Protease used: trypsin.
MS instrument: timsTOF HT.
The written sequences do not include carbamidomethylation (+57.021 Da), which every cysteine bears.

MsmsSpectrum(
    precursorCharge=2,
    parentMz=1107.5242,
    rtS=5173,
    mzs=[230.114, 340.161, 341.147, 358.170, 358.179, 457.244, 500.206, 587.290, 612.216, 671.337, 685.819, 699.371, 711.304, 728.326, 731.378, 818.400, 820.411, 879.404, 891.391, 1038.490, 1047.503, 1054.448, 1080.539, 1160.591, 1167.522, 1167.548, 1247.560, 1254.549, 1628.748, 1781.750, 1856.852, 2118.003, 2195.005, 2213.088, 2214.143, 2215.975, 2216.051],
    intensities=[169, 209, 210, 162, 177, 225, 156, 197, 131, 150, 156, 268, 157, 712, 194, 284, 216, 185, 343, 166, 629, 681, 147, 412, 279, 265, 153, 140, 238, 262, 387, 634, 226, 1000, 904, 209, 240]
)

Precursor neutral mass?
2213.034 Da. Working: subtract the proton mass 1.00728 from the m/z, then multiply by 2.

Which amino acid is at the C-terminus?
Asparagine, written N.

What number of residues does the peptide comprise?
Residue count: 20.

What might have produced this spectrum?
QGGEQEVYYISGGFLEVQPN (prob. 0.99)

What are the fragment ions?
230.11 = y2; 358.17 = y3; 457.24 = y4; 699.37 = y6; 1047.50 = y10; 1160.59 = y11; 500.21 = b5; 728.33 = b7; 891.39 = b8; 1054.45 = b9; 1167.52 = b10; 1254.55 = b11; 1628.75 = b15; 1856.85 = b17; 340.16 = y3-H2O; 341.15 = y3-NH3; 612.22 = b6-NH3; 711.30 = b7-NH3